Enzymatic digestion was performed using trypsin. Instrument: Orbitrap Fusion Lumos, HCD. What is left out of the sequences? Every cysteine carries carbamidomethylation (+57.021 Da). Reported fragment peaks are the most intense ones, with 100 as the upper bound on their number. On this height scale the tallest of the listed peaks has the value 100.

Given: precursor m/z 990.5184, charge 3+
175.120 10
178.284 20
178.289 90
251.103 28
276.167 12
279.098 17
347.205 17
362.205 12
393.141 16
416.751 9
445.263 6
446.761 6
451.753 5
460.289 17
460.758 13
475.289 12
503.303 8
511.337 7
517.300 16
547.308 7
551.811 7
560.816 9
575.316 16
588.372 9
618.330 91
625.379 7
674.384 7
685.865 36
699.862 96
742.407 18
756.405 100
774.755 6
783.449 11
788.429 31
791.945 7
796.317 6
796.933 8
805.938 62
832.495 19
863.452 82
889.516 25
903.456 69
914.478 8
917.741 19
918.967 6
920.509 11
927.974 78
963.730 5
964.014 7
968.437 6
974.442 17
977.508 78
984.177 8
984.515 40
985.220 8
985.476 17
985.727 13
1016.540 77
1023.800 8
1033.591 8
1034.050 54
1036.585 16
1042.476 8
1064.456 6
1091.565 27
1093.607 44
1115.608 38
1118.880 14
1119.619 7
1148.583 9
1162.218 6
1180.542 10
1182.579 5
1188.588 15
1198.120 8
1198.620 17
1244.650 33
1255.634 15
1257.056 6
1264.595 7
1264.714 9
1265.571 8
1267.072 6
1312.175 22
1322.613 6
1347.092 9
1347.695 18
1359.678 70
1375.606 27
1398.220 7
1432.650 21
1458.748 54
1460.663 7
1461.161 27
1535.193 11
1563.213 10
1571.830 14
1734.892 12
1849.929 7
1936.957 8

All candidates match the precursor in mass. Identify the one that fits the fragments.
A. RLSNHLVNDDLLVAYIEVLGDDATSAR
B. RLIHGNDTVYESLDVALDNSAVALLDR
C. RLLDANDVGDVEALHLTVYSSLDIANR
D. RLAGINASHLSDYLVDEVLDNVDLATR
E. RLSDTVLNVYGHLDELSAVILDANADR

Choice D (RLAGINASHLSDYLVDEVLDNVDLATR).

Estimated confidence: very high, 99%
Matched peaks: 175.12 is y1+ | 251.10 is int. DY-CO | 276.17 is y2+ | 279.10 is int. DY | 347.21 is y3+ | 451.75 is b9-H2O++ | 460.29 is y4+ | 460.76 is b9++ | 511.34 is b5+ | 517.30 is b10++ | 551.81 is b11-H2O++ | 560.82 is b11++ | 575.32 is y5+ | 618.33 is b12++ | 625.38 is b6+ | 674.38 is y6+ | 699.86 is b13++ | 756.41 is b14++ | 783.45 is b8+ | 788.43 is y7+ | 796.93 is b15-H2O++ | 805.94 is b15++ | 863.45 is b16++ | 903.46 is y8+ | 918.97 is b17-H2O++ | 920.51 is b9+ | 927.97 is b17++ | 977.51 is b18++ | 984.52 is p-H2O+++ | 1016.54 is y9+ | 1033.59 is b10+ | 1034.05 is b19++ | 1091.57 is b20++ | 1115.61 is y10+ | 1148.58 is b21++ | 1198.12 is b22++ | 1198.62 is b22++ M+1 | 1244.65 is y11+ | 1255.63 is b23++ | 1312.18 is b24++ | 1347.70 is b25++ | 1359.68 is y12+ | 1398.22 is b26++ | 1458.75 is y13+ | 1571.83 is y14+ | 1734.89 is y15+ | 1849.93 is y16+ | 1936.96 is y17+